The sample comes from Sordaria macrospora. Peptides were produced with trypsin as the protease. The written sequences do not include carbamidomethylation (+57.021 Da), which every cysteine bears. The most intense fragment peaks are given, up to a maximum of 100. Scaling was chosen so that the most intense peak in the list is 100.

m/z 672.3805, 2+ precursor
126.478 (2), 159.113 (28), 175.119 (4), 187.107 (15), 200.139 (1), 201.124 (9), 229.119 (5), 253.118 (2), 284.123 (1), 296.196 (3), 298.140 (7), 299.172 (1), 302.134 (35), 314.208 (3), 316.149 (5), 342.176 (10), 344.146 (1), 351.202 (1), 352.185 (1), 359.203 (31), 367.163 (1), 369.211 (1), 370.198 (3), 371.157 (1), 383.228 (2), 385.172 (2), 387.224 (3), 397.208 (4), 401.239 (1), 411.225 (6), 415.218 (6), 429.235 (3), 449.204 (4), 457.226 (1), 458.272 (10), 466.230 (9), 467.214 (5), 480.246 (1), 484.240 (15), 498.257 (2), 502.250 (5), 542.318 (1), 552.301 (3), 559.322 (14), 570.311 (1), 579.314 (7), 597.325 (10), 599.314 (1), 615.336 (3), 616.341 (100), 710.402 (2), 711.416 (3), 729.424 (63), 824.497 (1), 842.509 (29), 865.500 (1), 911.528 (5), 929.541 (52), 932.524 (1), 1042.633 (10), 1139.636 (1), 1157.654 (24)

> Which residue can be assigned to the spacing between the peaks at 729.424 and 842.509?
The spacing of 113.085 matches leucine or isoleucine (L/I), whose residue mass is 113.084.

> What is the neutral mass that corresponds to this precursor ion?
Taking the proton mass 1.00728 off the m/z and then multiplying by 2 gives 1342.746 Da.

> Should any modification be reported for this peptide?
No, none.

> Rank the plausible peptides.
1) SVDLSLLGTVPSR, 0.99

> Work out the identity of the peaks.
a2 159.113 | y1 175.119 | b2 187.107 | LS internal 201.124 | DL internal 229.119 | b3-H2O 284.123 | LSL-H2O internal 296.196 | DLS-H2O internal 298.140 | b3 302.134 | LSL internal 314.208 | DLS internal 316.149 | y3-NH3 342.176 | y3 359.203 | a4 387.224 | b4-H2O 397.208 | b4 415.218 | DLSL internal 429.235 | y4 458.272 | b5-H2O 484.240 | b5 502.250 | y5 559.322 | b6-H2O 597.325 | y6-NH3 599.314 | b6 615.336 | y6 616.341 | b7-H2O 710.402 | y7-H2O 711.416 | y7 729.424 | y8-H2O 824.497 | y8 842.509 | y9-H2O 911.528 | y9 929.541 | y10 1042.633 | y11-H2O 1139.636 | y11 1157.654